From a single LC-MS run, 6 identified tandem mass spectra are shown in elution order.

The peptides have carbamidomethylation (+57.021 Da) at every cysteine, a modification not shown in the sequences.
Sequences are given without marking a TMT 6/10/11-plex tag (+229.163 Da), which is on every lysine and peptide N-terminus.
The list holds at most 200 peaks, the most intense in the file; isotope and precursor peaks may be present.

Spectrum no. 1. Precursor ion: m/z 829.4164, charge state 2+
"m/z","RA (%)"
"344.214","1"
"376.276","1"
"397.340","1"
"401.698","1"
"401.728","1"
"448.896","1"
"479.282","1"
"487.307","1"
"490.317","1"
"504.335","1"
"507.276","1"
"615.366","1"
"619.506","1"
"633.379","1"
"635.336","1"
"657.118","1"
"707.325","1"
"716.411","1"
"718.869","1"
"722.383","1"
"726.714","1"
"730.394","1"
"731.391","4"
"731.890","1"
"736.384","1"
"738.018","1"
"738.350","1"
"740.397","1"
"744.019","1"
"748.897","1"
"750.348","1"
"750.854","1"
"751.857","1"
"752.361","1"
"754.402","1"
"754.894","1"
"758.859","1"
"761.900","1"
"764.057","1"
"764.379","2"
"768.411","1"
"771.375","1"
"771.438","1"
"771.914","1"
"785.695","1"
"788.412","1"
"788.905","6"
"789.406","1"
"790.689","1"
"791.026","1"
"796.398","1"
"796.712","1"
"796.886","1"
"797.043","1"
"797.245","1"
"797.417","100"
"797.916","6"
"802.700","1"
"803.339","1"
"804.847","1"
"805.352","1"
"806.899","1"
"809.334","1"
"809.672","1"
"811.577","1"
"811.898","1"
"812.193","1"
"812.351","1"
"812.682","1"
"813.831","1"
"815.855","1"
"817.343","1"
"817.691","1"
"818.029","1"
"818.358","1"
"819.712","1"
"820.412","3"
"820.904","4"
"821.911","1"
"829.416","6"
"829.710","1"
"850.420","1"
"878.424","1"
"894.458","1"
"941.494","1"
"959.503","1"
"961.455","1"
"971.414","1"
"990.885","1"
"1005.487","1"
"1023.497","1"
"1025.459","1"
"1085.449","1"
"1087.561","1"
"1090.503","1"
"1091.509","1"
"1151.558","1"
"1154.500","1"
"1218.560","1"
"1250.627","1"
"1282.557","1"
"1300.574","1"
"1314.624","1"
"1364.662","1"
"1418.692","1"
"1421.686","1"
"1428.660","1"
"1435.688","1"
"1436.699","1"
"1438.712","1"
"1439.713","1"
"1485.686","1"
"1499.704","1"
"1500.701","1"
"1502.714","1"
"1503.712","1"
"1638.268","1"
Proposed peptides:
1. NYQENM[Oxidation]EQK | 0.90
Precursor error: -0.0 ppm
Bonds covered: 8 of 8
Protein: Proteasome subunit alpha type (PF3D7_1353900, Q8IDG2)
Protein positions: 175-183
Protein's organism: Plasmodium falciparum
Order not fixed by the main ion series: none
Interpreted peaks:
344.214,b1+
376.276,y1+
479.282,a2+
487.307,y2-NH3+
504.335,y2+
507.276,b2+
615.366,y3-H2O+
633.379,y3+
635.336,b3+
716.411,y4-CH4SO+
736.384,a4+
764.379,b4+
797.417,prec-CH4SO++
797.916,prec-CH4SO++ isotope
820.412,prec-H2O++
820.904,prec-NH3++
829.416,prec++
850.420,a5+
878.424,b5+
894.458,y5+
959.503,y6-CH4SO+
961.455,b6-CH4SO+
1005.487,y6-H2O+
1023.497,y6+
1025.459,b6+
1087.561,y7-CH4SO+
1090.503,b7-CH4SO+
1091.509,b7-CH4SO+ isotope
1151.558,y7+
1154.500,b7+
1218.560,b8-CH4SO+
1250.627,y8-CH4SO+
1282.557,b8+
1314.624,y8+

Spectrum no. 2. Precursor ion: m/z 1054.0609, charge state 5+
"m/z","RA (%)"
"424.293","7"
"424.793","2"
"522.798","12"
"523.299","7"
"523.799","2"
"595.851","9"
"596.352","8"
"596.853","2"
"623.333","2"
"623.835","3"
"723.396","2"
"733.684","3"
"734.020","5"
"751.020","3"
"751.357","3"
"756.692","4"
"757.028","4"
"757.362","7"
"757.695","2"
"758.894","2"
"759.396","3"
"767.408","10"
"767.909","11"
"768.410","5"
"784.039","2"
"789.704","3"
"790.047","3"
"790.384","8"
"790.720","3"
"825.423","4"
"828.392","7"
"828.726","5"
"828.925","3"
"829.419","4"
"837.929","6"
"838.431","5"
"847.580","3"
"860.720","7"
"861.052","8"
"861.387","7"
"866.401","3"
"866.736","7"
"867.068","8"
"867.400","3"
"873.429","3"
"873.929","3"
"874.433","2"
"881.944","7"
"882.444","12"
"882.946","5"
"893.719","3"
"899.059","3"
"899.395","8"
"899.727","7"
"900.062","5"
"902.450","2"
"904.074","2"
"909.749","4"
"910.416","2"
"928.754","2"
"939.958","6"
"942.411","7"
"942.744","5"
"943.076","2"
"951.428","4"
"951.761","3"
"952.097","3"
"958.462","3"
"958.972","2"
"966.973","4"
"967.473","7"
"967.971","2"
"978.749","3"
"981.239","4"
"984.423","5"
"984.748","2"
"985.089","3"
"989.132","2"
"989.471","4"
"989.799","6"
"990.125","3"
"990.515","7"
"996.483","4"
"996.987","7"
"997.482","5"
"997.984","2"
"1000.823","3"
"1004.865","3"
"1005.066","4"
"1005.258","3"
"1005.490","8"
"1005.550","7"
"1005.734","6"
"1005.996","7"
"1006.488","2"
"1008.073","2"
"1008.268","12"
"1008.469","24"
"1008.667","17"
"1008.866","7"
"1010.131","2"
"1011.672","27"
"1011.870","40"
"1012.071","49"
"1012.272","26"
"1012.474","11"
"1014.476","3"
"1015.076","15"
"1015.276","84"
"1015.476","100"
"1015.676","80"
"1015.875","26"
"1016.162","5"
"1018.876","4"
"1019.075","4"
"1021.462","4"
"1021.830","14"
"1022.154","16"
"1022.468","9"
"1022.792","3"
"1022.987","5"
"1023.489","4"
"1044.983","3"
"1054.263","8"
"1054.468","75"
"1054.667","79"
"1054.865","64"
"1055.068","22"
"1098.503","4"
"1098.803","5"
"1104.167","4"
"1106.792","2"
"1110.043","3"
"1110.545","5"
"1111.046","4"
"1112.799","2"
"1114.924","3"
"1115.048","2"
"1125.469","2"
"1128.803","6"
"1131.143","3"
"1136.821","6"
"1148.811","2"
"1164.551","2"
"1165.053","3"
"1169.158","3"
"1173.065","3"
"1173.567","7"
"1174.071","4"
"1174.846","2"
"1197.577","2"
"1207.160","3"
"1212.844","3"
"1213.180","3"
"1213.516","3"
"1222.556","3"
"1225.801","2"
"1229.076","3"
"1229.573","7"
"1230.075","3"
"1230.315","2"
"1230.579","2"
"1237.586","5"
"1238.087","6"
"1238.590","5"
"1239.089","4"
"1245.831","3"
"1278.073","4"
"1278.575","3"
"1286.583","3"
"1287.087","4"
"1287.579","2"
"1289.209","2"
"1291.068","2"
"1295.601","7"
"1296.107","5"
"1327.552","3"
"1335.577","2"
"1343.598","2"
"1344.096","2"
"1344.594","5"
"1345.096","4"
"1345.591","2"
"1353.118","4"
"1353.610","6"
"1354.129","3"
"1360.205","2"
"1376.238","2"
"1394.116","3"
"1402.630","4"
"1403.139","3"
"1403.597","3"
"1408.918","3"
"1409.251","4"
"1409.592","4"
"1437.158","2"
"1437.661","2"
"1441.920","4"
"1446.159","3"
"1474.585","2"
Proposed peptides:
1. KNNNDSNLSNDEEEHS[Phospho]VDDEGS[Phospho]INNDNDNNDNNDNKK | 0.85
2. something unlisted | 0.15
Precursor error: -0.1 ppm
Bonds covered: 15 of 36
Protein: 60S ribosomal protein L7ae/L30e, putative (PF3D7_0419800, Q8I1P0)
Protein positions: 10-46
Protein's organism: Plasmodium falciparum
Order not fixed by the main ion series: K1-D5, S6-N7, L8-S9, N10-D11, E14-H15, S16-D18, E20-S22, I23-N24, N25-D26, N27-D28, N29-D31, N32-D34, N35-K37
Interpreted peaks:
424.293,y3++
424.793,y3++ isotope
522.798,b5++
523.299,b5++ isotope
523.799,b5++ 2nd isotope
595.851,y6++
596.352,y6++ isotope
596.853,y6++ 2nd isotope
623.333,b7++
623.835,b7++ isotope
723.396,b9++
733.684,b15+++
734.020,b15+++ isotope
758.894,y9-NH3++
759.396,y9-NH3++ isotope
767.408,y9++
767.909,y9++ isotope
768.410,y9++ 2nd isotope
828.925,b11-H2O++
829.419,b11-NH3++
837.929,b11++
838.431,b11++ isotope
847.580,y3+
860.720,b18+++
861.052,b18+++ isotope
861.387,b18+++ 2nd isotope
873.429,y11-NH3++
873.929,y11-NH3++ isotope
874.433,y11-NH3++ 2nd isotope
881.944,y11++
882.444,y11++ isotope
882.946,y11++ 2nd isotope
899.059,b19+++
899.395,b19+++ isotope
899.727,b19+++ 2nd isotope
900.062,b19+++ 3rd isotope
902.450,b12++
958.462,b13-NH3++
966.973,b13++
967.473,b13++ isotope
967.971,b13++ 2nd isotope
996.483,y13++
996.987,y13++ isotope
997.482,y13++ 2nd isotope
997.984,y13++ 3rd isotope
1022.987,b14-NH3++
1023.489,b14-NH3++ isotope
1044.983,y14-NH3++
1110.043,y15++
1110.545,y15++ isotope
1111.046,y15++ 2nd isotope
1173.065,y17-H3PO4++
1173.567,y17-H3PO4++ isotope
1174.071,y17-H3PO4++ 2nd isotope
1237.586,y18-H3PO4++
1238.087,y18-H3PO4++ isotope
1238.590,y18-H3PO4++ 2nd isotope
1239.089,y18-H3PO4++ 3rd isotope
1278.073,y18-NH3++
1278.575,y18-NH3++ isotope
1286.583,y18++
1287.087,y18++ isotope
1287.579,y18++ 2nd isotope
1335.577,y19-NH3++
1403.597,b20-H2O++

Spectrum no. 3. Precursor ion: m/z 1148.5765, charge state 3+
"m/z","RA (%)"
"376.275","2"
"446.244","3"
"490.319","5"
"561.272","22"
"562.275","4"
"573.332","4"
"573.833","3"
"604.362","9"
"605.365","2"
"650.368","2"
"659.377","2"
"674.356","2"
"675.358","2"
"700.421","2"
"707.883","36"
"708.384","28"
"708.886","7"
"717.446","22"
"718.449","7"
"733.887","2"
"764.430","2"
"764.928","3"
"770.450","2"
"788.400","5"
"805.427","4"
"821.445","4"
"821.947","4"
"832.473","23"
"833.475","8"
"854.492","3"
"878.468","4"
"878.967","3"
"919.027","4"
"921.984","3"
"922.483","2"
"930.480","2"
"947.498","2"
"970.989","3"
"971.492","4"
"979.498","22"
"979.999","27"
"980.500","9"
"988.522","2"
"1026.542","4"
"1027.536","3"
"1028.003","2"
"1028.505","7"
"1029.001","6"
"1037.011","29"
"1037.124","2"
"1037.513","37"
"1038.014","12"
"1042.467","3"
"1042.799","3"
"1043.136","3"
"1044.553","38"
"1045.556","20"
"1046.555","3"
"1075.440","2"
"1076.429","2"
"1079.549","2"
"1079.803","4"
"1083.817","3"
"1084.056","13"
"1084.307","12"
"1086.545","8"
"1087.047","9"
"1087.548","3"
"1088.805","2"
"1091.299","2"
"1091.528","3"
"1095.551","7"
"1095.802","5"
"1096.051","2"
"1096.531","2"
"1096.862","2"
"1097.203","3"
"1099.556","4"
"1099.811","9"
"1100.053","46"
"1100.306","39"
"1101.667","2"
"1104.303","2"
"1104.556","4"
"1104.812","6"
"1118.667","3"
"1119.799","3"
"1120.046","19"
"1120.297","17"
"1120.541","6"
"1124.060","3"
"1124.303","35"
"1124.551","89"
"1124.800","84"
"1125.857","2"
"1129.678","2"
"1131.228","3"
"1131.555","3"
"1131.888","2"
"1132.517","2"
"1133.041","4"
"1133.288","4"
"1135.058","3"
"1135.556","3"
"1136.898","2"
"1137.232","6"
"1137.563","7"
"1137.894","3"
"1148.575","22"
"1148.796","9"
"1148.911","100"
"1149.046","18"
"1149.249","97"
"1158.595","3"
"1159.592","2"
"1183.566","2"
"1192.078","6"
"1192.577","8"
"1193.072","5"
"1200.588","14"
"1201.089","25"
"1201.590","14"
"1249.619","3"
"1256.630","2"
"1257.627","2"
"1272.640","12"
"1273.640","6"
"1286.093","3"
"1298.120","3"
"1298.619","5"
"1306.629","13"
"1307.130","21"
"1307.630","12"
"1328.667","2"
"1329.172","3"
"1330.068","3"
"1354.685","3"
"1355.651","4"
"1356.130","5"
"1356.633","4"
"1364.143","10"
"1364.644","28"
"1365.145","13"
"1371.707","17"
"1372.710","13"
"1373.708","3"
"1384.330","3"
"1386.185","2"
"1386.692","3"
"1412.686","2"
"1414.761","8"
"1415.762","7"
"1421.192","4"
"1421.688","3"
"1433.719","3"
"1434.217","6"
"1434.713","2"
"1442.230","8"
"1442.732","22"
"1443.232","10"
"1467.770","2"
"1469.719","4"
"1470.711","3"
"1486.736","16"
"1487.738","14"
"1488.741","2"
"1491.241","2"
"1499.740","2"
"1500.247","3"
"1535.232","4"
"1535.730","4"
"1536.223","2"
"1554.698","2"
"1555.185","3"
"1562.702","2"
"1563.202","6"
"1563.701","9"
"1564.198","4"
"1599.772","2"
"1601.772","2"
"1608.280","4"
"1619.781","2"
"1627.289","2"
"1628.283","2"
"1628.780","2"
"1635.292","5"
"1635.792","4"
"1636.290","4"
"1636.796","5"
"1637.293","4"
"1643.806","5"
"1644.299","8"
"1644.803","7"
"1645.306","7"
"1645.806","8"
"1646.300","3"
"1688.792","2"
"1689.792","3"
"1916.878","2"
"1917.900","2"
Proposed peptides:
1. SEDINKPGDINNSDDVNNPDDINNK | 0.99
Precursor error: +0.6 ppm
Bonds covered: 22 of 24
Protein: Protein CAF40, putative (PF3D7_0507600, Q8I427)
Protein positions: 76-100
Protein's organism: Plasmodium falciparum
Order not fixed by the main ion series: S1-E2, P7-G8
Interpreted peaks:
376.275,y1+
446.244,b2+
490.319,y2+
561.272,b3+
562.275,b3+ isotope
573.332,b6++
573.833,b6++ isotope
604.362,y3+
605.365,y3+ isotope
650.368,b8++
674.356,b4+
675.358,b4+ isotope
700.421,y4-NH3+
707.883,b9++
708.384,b9++ isotope
708.886,b9++ 2nd isotope
717.446,y4+
718.449,y4+ isotope
764.430,b10++
764.928,b10++ isotope
788.400,b5+
821.445,b11++
821.947,b11++ isotope
832.473,y5+
833.475,y5+ isotope
878.468,b12++
878.967,b12++ isotope
921.984,b13++
922.483,b13++ isotope
930.480,y6-NH3+
947.498,y6+
970.989,b14-NH3++
971.492,b14-NH3++ isotope
979.498,b14++
979.999,b14++ isotope
980.500,b14++ 2nd isotope
1026.542,y7-H2O+
1028.003,b15-H2O++
1028.505,b15-NH3++
1029.001,b15-NH3++ isotope
1037.011,b15++
1037.513,b15++ isotope
1038.014,b15++ 2nd isotope
1044.553,y7+
1045.556,y7+ isotope
1046.555,y7+ 2nd isotope
1086.545,b16++
1087.047,b16++ isotope
1087.548,b16++ 2nd isotope
1135.058,b17-NH3++
1135.556,b17-NH3++ isotope
1148.575,prec+++
1158.595,y8+
1159.592,y8+ isotope
1192.078,b18-NH3++
1192.577,b18-NH3++ isotope
1193.072,b18-NH3++ 2nd isotope
1200.588,b18++
1201.089,b18++ isotope
1201.590,b18++ 2nd isotope
1272.640,y9+
1273.640,y9+ isotope
1298.120,b20-NH3++
1298.619,b20-NH3++ isotope
1306.629,b20++
1307.130,b20++ isotope
1307.630,b20++ 2nd isotope
1328.667,y20++
1329.172,y20++ isotope
1354.685,y10-NH3+
1364.143,b21++
1364.644,b21++ isotope
1365.145,b21++ 2nd isotope
1371.707,y10+
1372.710,y10+ isotope
1373.708,y10+ 2nd isotope
1414.761,b9+
1415.762,b9+ isotope
1433.719,y22-NH3++
1434.217,y22-NH3++ isotope
1434.713,y22-NH3++ 2nd isotope
1442.230,y22++
1442.732,y22++ isotope
1443.232,y22++ 2nd isotope
1469.719,y11-NH3+
1470.711,y11-NH3+ isotope
1486.736,y11+
1487.738,y11+ isotope
1488.741,y11+ 2nd isotope
1491.241,y23-NH3++
1499.740,y23++
1500.247,y23++ isotope
1601.772,y12+
1688.792,y13+
1689.792,y13+ isotope
1916.878,y15+

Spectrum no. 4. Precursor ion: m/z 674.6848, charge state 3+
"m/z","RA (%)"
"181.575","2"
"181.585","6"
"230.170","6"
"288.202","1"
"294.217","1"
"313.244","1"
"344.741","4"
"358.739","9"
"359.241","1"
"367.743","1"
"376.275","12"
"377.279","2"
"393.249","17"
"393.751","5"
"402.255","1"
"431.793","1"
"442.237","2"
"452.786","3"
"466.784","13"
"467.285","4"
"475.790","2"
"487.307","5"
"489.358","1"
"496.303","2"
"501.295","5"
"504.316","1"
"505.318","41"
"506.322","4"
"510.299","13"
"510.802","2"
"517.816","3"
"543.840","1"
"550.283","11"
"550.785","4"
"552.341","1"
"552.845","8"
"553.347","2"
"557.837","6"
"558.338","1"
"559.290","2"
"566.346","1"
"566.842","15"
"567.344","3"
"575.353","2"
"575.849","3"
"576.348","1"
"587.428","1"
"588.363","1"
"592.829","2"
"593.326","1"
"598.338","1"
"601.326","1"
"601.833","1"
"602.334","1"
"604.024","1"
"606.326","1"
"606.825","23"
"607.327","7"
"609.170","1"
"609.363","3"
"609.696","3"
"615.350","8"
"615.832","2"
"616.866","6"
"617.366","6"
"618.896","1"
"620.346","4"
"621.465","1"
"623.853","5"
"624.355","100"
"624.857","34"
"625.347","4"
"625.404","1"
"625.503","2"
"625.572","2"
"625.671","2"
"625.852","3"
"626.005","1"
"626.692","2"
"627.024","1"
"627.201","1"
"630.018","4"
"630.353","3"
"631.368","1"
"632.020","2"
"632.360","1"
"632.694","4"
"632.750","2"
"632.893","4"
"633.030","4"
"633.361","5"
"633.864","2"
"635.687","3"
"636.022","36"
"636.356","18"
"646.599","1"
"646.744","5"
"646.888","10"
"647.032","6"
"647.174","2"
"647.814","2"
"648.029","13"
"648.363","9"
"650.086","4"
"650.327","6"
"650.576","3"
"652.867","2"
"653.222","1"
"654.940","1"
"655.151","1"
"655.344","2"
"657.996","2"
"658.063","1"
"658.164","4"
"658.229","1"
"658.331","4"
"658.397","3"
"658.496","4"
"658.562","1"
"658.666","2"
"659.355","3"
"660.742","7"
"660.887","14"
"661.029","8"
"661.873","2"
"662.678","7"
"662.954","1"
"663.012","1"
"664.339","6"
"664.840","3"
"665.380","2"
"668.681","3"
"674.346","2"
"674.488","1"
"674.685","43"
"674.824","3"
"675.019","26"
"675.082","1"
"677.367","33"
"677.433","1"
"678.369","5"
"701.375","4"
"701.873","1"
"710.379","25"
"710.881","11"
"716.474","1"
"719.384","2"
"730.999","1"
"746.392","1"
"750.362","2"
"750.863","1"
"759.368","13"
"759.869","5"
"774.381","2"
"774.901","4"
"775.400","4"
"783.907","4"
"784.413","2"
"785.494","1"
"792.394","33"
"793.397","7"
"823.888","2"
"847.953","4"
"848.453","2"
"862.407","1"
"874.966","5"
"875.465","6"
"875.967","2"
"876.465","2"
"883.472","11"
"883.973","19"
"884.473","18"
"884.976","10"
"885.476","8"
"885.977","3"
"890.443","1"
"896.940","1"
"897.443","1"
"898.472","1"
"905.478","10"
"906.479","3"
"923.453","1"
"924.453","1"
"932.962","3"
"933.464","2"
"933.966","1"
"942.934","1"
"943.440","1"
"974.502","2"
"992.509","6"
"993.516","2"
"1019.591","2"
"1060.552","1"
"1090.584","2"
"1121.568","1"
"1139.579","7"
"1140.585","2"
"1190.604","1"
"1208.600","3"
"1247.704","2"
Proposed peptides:
1. KES[Phospho]FSINGDEK via the M+1 peak | 0.85
2. something unlisted | 0.15
Bonds covered: 9 of 10
Order not fixed by the main ion series: F4-S5
Interpreted peaks:
230.170,whole tag
294.217,b1++
358.739,b2++
359.241,b2++ isotope
376.275,y1+
377.279,y1+ isotope
393.249,b3-H3PO4++
393.751,b3-H3PO4++ isotope
442.237,b3++
466.784,b4-H3PO4++
467.285,b4-H3PO4++ isotope
487.307,y2-H2O+
505.318,y2+
506.322,y2+ isotope
510.299,b5-H3PO4++
510.802,b5-H3PO4++ isotope
550.283,b5-H2O++
550.785,b5-H2O++ isotope
559.290,b5++
566.842,b6-H3PO4++
567.344,b6-H3PO4++ isotope
587.428,b1+
602.334,y3-H2O+
606.825,b6-H2O++
607.327,b6-H2O++ isotope
615.832,b6++
620.346,y3+
659.355,y4-H2O+
664.339,b7-NH3++
664.840,b7-NH3++ isotope
668.681,prec-NH3+++
677.367,y4+
678.369,y4+ isotope
716.474,b2+
750.362,b9-NH3++
750.863,b9-NH3++ isotope
774.381,y5-NH3+
785.494,b3-H3PO4+
883.472,b3+
884.473,b3+ isotope
885.476,b3+ 2nd isotope
974.502,y7-NH3+
1019.591,b5-H3PO4+
1121.568,y8-NH3+

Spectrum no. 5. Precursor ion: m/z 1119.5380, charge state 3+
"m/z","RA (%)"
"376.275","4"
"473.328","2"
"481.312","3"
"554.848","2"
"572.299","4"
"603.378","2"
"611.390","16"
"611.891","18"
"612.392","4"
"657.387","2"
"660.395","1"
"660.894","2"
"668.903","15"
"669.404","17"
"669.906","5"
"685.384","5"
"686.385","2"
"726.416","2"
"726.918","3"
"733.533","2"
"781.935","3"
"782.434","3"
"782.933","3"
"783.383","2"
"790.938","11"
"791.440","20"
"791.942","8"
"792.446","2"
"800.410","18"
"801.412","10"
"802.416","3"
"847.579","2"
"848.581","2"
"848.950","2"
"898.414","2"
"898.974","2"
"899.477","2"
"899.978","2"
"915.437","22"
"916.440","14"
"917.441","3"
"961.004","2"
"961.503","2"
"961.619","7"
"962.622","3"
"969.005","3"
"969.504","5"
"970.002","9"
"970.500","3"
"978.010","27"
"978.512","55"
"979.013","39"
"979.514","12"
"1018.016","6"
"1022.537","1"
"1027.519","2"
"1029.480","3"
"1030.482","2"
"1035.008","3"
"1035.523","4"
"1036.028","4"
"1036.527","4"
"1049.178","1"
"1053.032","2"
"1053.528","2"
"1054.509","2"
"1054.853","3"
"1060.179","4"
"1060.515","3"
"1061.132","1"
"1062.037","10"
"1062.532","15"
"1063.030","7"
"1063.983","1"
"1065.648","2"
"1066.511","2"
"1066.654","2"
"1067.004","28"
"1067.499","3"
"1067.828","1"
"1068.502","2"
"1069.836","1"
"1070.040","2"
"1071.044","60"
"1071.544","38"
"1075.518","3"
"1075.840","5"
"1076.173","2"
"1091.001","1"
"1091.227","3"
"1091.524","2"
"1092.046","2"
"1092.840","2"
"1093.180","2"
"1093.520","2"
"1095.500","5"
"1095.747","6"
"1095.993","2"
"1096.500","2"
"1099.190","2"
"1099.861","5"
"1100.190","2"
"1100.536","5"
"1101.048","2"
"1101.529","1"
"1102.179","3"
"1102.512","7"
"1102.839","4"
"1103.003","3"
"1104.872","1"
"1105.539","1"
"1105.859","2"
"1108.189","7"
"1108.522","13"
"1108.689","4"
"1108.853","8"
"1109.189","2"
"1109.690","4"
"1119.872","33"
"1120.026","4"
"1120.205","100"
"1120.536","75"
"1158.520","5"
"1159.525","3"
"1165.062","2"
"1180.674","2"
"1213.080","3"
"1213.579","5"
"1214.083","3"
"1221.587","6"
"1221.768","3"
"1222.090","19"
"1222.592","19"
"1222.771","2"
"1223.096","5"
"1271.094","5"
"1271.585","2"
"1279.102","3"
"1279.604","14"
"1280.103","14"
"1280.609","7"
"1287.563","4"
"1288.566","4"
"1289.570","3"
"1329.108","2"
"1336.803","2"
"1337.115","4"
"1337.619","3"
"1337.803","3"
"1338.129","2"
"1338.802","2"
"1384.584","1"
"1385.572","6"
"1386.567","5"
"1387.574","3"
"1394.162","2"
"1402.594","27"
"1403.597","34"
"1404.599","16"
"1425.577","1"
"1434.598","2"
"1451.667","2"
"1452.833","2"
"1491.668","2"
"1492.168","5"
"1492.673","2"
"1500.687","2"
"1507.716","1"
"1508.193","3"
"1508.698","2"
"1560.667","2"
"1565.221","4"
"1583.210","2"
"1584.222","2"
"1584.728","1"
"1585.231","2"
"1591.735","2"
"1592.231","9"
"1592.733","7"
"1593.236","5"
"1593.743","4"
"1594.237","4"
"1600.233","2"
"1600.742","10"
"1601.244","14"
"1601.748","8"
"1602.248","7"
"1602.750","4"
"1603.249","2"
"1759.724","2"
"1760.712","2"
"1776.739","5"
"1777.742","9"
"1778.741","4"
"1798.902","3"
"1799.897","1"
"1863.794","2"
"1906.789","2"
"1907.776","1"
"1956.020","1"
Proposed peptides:
1. NNNIDDNEEDGTTDEDDLFNNKK | 0.99
Precursor error: +0.8 ppm
Bonds covered: 18 of 22
Protein: Apical sushi protein (PF3D7_0405900, Q8I1W9)
Protein positions: 411-433
Protein's organism: Plasmodium falciparum
Order not fixed by the main ion series: N1-N3, G11-T12, T13-D14
Interpreted peaks:
376.275,y1+
481.312,y4++
554.848,y5++
572.299,b3+
611.390,y6++
611.891,y6++ isotope
612.392,y6++ 2nd isotope
657.387,a4+
660.395,y7-NH3++
668.903,y7++
669.404,y7++ isotope
669.906,y7++ 2nd isotope
685.384,b4+
686.385,b4+ isotope
726.416,y8++
726.918,y8++ isotope
733.533,y2+
781.935,y9-H2O++
782.434,y9-H2O++ isotope
782.933,y9-H2O++ 2nd isotope
783.383,b5-NH3+
790.938,y9++
791.440,y9++ isotope
791.942,y9++ 2nd isotope
792.446,y9++ 3rd isotope
800.410,b5+
801.412,b5+ isotope
802.416,b5+ 2nd isotope
847.579,y3+
848.581,y3+ isotope
898.414,b6-NH3+
898.974,y11++
899.477,y11++ isotope
899.978,y11++ 2nd isotope
915.437,b6+
916.440,b6+ isotope
917.441,b6+ 2nd isotope
961.619,y4+
962.622,y4+ isotope
969.005,y13-H2O++
969.504,y13-NH3++
970.002,y13-NH3++ isotope
970.500,y13-NH3++ 2nd isotope
978.010,y13++
978.512,y13++ isotope
979.013,y13++ 2nd isotope
979.514,y13++ 3rd isotope
1029.480,b7+
1030.482,b7+ isotope
1035.523,y14++
1036.028,y14++ isotope
1036.527,y14++ 2nd isotope
1091.524,y15-NH3++
1158.520,b8+
1159.525,b8+ isotope
1213.080,y17-NH3++
1213.579,y17-NH3++ isotope
1214.083,y17-NH3++ 2nd isotope
1221.587,y17++
1221.768,y6+
1222.771,y6+ isotope
1279.102,y18++
1287.563,b9+
1288.566,b9+ isotope
1289.570,b9+ 2nd isotope
1336.803,y7+
1337.803,y7+ isotope
1338.802,y7+ 2nd isotope
1384.584,b10-H2O+
1385.572,b10-NH3+
1386.567,b10-NH3+ isotope
1387.574,b10-NH3+ 2nd isotope
1402.594,b10+
1403.597,b10+ isotope
1404.599,b10+ 2nd isotope
1560.667,b12+
1759.724,b14-NH3+
1760.712,b14-NH3+ isotope
1776.739,b14+
1777.742,b14+ isotope
1778.741,b14+ 2nd isotope

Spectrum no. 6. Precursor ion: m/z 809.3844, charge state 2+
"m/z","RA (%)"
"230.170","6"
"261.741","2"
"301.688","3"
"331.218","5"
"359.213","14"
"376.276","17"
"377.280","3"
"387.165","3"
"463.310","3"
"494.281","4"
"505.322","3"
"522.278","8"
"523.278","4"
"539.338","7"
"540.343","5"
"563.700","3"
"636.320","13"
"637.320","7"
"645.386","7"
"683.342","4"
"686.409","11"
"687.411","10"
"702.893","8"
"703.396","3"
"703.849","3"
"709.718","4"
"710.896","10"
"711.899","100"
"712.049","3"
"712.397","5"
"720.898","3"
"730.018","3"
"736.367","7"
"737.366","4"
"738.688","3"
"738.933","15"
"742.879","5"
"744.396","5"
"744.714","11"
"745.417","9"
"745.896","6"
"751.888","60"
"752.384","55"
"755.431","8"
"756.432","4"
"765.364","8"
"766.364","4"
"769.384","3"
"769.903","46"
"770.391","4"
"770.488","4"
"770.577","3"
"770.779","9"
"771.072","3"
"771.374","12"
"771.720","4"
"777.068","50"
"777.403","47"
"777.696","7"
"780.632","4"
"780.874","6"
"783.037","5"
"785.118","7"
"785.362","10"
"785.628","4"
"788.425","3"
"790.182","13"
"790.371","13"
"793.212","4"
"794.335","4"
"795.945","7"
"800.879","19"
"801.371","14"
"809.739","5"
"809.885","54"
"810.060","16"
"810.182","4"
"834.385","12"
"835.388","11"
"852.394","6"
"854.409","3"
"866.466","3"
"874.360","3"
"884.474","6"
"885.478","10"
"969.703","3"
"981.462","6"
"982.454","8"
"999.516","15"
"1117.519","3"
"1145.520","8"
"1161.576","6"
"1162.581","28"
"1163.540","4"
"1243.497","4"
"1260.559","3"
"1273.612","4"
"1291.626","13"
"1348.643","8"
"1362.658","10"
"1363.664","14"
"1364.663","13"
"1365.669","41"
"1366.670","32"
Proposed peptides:
1. EYNES[Phospho]FYK | 0.99
Precursor error: +0.8 ppm
Bonds covered: 7 of 7
Protein: Histone-lysine N-methyltransferase, H3 lysine-4 specific (PF3D7_1221000, Q8I5K3)
Protein positions: 1909-1916
Protein's organism: Plasmodium falciparum
Order not fixed by the main ion series: none
Interpreted peaks:
230.170,whole tag
331.218,a1+
359.213,b1+
376.276,y1+
377.280,y1+ isotope
494.281,a2+
522.278,b2+
523.278,b2+ isotope
539.338,y2+
540.343,y2+ isotope
636.320,b3+
637.320,b3+ isotope
686.409,y3+
737.366,a4+
755.431,y4-H3PO4+
756.432,y4-H3PO4+ isotope
765.364,b4+
766.364,b4+ isotope
800.879,prec-NH3++
834.385,b5-H3PO4+
835.388,b5-H3PO4+ isotope
884.474,y5-H3PO4+
981.462,b6-H3PO4+
982.454,y5+
1161.576,y7-H3PO4+

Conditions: The sample is from Plasmodium falciparum 3D7. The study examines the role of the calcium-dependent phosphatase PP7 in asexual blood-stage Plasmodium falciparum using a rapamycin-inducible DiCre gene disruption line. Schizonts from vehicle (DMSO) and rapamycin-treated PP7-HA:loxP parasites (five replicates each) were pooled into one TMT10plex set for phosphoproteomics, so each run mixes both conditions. Protease for the digest: trypsin. Precursors were fragmented using CID; instrument: Orbitrap Eclipse.